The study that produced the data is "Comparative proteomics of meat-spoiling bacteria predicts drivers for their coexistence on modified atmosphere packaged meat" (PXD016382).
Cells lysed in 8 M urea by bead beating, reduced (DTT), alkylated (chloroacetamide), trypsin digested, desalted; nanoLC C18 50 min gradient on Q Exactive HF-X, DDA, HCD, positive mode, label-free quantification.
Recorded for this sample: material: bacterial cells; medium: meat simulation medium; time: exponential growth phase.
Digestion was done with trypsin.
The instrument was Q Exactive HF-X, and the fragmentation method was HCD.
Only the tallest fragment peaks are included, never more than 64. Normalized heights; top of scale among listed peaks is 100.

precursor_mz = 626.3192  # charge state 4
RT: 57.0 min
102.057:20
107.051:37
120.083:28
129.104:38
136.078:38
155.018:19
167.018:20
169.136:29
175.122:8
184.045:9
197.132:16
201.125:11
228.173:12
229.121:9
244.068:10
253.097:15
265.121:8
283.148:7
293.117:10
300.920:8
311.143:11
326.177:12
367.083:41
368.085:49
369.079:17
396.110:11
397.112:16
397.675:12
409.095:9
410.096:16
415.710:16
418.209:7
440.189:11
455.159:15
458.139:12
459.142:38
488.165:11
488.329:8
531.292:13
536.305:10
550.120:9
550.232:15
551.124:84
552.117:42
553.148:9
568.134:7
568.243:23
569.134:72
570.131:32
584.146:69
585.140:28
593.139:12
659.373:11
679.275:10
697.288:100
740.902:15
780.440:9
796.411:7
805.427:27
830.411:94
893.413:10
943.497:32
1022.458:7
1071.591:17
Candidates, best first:
#1 DHDSLEPVEYFVKLPSDINER - 99%
Modifications: none; Mass error: +16.1 ppm; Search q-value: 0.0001; Protein match: Uracil phosphoribosyltransferase (upp, A0A2R7ZYI6); Location: 105-125; Species: Carnobacterium divergens; Measured neutral mass: 2501.248 Da
Fragment matches: imm(E) at 102.057, imm(F) at 120.083, imm(Y) at 136.078, y1 at 175.122, b2 at 253.097, internal EPV at 326.177, b7(2+) at 397.675, y7(2+) at 415.710, y3 at 418.209, internal EYF at 440.189, b4 at 455.159, internal FVKL at 488.329, y4 at 531.292, y9(2+) at 536.305, b5-18 at 550.232, b5 at 568.243, y11(2+) at 659.373, b6-18 at 679.275, b6 at 697.288, y12(2+) at 740.902, y20(3+) at 796.411, y13(2+) at 805.427, y7 at 830.411, b8 at 893.413, y8 at 943.497, b9 at 1022.458, y9 at 1071.591